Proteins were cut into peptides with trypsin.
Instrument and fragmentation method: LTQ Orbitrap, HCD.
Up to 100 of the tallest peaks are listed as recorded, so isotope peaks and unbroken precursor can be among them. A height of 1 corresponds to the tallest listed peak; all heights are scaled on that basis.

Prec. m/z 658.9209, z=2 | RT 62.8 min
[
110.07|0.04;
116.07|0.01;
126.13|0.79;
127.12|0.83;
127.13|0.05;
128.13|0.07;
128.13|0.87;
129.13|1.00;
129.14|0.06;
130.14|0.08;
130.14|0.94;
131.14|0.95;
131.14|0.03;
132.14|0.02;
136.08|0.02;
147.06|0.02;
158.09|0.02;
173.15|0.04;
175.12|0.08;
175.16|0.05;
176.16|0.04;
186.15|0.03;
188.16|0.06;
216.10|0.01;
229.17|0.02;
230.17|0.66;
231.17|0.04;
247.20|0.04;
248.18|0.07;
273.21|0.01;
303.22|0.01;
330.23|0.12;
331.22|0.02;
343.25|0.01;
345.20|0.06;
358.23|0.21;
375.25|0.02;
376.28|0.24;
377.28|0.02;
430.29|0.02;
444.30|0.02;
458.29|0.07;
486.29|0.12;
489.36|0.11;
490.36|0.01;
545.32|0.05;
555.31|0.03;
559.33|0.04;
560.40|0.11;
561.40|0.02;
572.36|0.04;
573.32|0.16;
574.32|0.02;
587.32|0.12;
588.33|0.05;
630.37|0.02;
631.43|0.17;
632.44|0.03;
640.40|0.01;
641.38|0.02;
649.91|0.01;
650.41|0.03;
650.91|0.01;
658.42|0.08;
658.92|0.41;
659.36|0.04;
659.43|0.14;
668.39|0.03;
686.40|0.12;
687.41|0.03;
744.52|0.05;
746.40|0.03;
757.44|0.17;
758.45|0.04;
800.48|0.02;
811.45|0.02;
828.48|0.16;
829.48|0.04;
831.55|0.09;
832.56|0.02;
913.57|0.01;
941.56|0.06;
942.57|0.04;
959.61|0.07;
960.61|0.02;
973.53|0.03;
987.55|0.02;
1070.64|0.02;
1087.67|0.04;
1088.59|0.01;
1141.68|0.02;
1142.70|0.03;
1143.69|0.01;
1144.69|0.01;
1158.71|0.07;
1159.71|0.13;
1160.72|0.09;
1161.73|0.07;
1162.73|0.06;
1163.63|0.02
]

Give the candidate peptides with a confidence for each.
[TMT6plex]-QQSIAALK[TMT6plex], probability 99%

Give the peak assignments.
reporter ion	126.13
reporter ion	127.12
reporter ion	127.13
reporter ion	128.13
reporter ion	128.13
reporter ion	129.13
reporter ion	129.14
reporter ion	130.14
reporter ion	130.14
reporter ion	131.14
reporter ion	131.14
reporter ion+i	132.14
int. QS	216.10
intact tag	230.17
intact tag+i	231.17
a1	330.23
b1	358.23
y1	376.28
y1+i	377.28
b2	486.29
y2	489.36
y2+i	490.36
a3	545.32
b3-H2O	555.31
y3	560.40
y3+i	561.40
b3	573.32
b3+i	574.32
y4	631.43
y4+i	632.44
precursor-H2O^2	649.91
precursor-NH3^2	650.41
precursor-NH3^2+i	650.91
precursor^2	658.92
b4-H2O	668.39
b4	686.40
b4+i	687.41
y5	744.52
b5	757.44
b5+i	758.45
a6	800.48
b6-NH3	811.45
b6	828.48
b6+i	829.48
y6	831.55
y6+i	832.56
a7	913.57
b7	941.56
b7+i	942.57
y7	959.61
y7+i	960.61

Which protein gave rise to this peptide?
Abnormal spindle-like microcephaly-associated protein (ASPM, Q8IZT6), residues 1823 to 1830.